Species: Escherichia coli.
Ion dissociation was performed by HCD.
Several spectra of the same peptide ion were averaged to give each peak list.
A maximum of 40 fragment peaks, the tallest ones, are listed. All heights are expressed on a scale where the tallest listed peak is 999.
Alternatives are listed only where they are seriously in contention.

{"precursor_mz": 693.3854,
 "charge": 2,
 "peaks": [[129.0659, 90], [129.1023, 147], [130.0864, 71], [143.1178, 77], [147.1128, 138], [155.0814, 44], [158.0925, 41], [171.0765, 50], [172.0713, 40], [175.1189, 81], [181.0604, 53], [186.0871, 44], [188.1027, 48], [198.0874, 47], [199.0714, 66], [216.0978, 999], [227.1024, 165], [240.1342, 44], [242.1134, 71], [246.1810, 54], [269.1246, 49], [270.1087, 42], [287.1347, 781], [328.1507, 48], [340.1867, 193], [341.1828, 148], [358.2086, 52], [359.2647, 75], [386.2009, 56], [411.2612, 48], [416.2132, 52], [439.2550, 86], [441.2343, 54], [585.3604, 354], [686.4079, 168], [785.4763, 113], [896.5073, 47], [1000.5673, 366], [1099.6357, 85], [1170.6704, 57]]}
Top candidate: TNAVSQVTPELVK 99%
Mods: none
Matched intensity: 86%
Bonds covered: 9 of 12
Taxon: Escherichia coli
Residues whose order the peaks leave open: T1-N2, S5-Q6, P9-E10
Ion assignments: 147.1128 = y1, 246.1810 = y2, 359.2647 = y3, 585.3604 = y5, 686.4079 = y6, 785.4763 = y7, 1000.5673 = y9, 1099.6357 = y10, 1170.6704 = y11, 216.0978 = b2, 287.1347 = b3, 386.2009 = b4, 129.1023 = y1-H2O, 130.0864 = y1-NH3, 896.5073 = y8-NH3, 198.0874 = b2-H2O, 199.0714 = b2-NH3, 269.1246 = b3-H2O, 270.1087 = b3-NH3, 188.1027 = a2, 358.2086 = a4, 158.0925 = int(NA-CO), 186.0871 = int(NA), 227.1024 = int(PE), 328.1507 = int(TPE), 340.1867 = int(PEL), 416.2132 = int(SQVT), 439.2550 = int(PELV), 441.2343 = int(TPEL)